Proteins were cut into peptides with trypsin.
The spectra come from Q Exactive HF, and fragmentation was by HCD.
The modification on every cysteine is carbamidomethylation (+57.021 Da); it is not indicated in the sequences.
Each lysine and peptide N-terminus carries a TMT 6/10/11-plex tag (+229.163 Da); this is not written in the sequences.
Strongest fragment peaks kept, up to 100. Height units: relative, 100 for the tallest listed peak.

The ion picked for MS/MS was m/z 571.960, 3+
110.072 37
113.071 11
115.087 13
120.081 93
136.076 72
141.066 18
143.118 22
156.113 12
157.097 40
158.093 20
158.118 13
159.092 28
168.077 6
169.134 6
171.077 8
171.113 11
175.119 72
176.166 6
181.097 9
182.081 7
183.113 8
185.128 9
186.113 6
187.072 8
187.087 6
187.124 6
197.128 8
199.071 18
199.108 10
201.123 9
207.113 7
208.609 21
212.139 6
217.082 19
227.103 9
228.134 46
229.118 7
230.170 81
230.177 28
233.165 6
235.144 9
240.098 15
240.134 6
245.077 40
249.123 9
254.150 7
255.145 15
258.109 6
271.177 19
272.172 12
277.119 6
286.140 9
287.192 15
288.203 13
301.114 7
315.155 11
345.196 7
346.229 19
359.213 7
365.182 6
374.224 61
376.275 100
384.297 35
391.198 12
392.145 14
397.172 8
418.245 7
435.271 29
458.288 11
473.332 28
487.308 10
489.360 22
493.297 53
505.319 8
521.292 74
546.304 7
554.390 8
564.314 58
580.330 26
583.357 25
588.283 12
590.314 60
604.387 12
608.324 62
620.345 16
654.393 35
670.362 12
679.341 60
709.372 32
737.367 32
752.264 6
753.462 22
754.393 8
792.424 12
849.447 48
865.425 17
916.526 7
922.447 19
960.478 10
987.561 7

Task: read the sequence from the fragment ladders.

Precursor neutral mass is 1712.858 Da (m/z 571.960, charge state 3+).

y ladder as read from the C-terminus, with water plus a proton (19.018) as the base:
y1 175.119: +156.101 = R
y2 288.203: +113.084 = L/I
y3 435.271: +147.068 = F
y4 564.314: +129.043 = E
y5 679.341: +115.027 = perhaps D
y6 792.424: +113.083 = L/I
y7 849.447: +57.023 = G
MH+ minus the last y ion: 864.42 = residues not identified by this step

The b ions, taken from the N-terminus, build up from a proton (1.007):
b1 287.192: +286.185 = G with the terminal +229.16
b2 374.224: +87.032 = S
b3 521.292: +147.068 = F
b4 608.324: +87.032 = S
b5 737.367: +129.043 = E
b6 865.425: +128.058 = Q
b7 922.447: +57.022 = G

These singly charged ions give only part of the sequence: GSFSEQGL{115.027}EFLR. Leu and Ile weigh the same, so both are written L.

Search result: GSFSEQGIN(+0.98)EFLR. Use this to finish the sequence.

N(+0.98) accounts for the 115.027 gap (calc. 115.027).
Its calculated mass is 1712.857 Da, and the precursor gives 1712.858.

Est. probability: 99%
Identified fragments:
175.119 → y1
288.203 → y2
435.271 → y3
564.314 → y4
679.341 → y5
792.424 → y6
849.447 → y7
287.192 → b1
374.224 → b2
521.292 → b3
608.324 → b4
737.367 → b5
865.425 → b6
922.447 → b7
158.093 → y1-17
271.177 → y2-17
418.245 → y3-17
546.304 → y4-18
960.478 → y8-17
588.283 → y10-18^2+
590.314 → b4-18
346.229 → a2
493.297 → a3
580.330 → a4
709.372 → a5
143.118 → int GI-28
171.113 → int GI
199.071 → int SE-18
201.123 → int IN(+0.98)-28
217.082 → int SE
229.118 → int IN(+0.98)
240.098 → int EQ-18
245.077 → int N(+0.98)E
249.123 → int EF-28
258.109 → int EQ
277.119 → int EF
286.140 → int GIN(+0.98)
392.145 → int N(+0.98)EF
120.081 → imm F
230.170 → intact tag